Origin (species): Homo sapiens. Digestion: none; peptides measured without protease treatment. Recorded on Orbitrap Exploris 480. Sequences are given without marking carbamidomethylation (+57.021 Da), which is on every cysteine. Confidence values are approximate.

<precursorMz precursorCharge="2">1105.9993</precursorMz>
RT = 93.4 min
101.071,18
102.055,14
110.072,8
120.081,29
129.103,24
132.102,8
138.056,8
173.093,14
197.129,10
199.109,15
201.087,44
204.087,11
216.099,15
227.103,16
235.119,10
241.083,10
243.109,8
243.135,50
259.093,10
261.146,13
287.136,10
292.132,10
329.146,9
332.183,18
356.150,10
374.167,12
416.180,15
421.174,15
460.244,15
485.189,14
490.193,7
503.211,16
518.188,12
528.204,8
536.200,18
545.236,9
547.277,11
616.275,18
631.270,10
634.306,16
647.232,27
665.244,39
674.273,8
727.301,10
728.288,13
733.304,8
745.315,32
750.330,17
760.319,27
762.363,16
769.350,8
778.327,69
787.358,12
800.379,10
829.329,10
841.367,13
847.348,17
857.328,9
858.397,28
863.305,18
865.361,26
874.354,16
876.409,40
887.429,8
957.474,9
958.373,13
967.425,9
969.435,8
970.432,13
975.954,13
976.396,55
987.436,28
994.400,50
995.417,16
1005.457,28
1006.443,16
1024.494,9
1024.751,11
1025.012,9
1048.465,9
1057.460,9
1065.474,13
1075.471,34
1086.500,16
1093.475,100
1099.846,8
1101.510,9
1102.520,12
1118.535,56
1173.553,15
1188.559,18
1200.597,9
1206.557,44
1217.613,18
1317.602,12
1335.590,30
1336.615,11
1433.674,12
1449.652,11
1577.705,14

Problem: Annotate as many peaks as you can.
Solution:
y1 +L	132.102
y2 +E	261.146
y3 +A	332.183
y4 +Q	460.244
y5 +S	547.277
y6 +S	634.306
y7 +Q	762.363
y8 +N	876.409
y9 +E	1005.457
y10 +L	1118.535
y11 +V	1217.613
y13 +SE	1433.674
b3 +SGF	292.132
b4 +E	421.174
b5 +D	536.200
b6 +E	665.244
b7 +L	778.327
b8 +S	865.361
b9 +E	994.400
b10 +V	1093.475
b11 +L	1206.557
b12 +E	1335.590
b13 +N	1449.652
b14 +Q	1577.705
y2-18	243.135
y8-18	858.397
y9-18	987.436
y10-17	1101.510
y11-17	1200.597
b5-18	518.188
b6-18	647.232
b7-18	760.319
b8-18	847.348
b9-18	976.396
b10-18	1075.471
b11-18	1188.559
b12-18	1317.602
a7	750.330
a10	1065.474
int AE-28	173.093
int AE	201.087
int QS	216.099
int NQ	243.109
int SQA	287.136
int QAE	329.146
int SSQA	374.167
int SQAE	416.180
immonium Q	101.071
immonium E	102.055
immonium F	120.081
y10-17 isotope	1102.520

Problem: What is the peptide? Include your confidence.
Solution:
1. SGFEDELSEVLENQSSQAEL, 0.99

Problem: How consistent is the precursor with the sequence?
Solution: The theoretical value, m/z 1106.0004, yields a relative error of -1.0 ppm.

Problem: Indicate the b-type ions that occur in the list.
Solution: b3, b4, b5, b6, b7, b8, b9, b10, b11, b12, b13 and b14.

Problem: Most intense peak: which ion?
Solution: m/z 1093.475 is due to b10, that is, the first 10 residues (SGFEDELSEV), charge 1+.